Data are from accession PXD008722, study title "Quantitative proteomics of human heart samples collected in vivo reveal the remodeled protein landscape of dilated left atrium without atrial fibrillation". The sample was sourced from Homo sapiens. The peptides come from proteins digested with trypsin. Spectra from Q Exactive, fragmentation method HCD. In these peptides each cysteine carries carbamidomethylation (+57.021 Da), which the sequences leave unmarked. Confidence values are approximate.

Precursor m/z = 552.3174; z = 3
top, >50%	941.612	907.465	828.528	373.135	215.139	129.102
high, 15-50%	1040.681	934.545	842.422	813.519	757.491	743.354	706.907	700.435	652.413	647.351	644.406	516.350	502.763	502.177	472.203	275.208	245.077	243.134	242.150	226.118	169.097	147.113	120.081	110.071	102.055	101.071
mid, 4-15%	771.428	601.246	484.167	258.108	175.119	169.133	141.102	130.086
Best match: IEDEQVLALQLQKK
Confidence in the match: 99%
Modified residues: none | Elemental formula: C73H127N19O24 | Precursor mass error: +0.1 ppm | Intensity explained: 66% | Cleavages seen: 10 of 13 | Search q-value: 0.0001 | From protein: Myosin-6 (MYH6, P13533) | Protein's organism: Homo sapiens | Precursor neutral mass: 1653.930 Da | Order not fixed by the main ion series: D3-Q5, L11-Q12
Peak identities: y8 941.612; y7 828.528; a2 215.139; y1-H2O 129.102; internal DEQ 373.135; y6 757.491; immonium Q 101.071; y9 1040.681; b2 243.134; internal ED 245.077; y5 644.406; y1 147.113; y12++ 706.907; y4 516.350; y2 275.208; immonium E 102.055; internal LQ 242.150; internal DEQV 472.203; internal EDEQ 502.177; internal EQ 258.108; y13++ 771.428; y1-NH3 130.086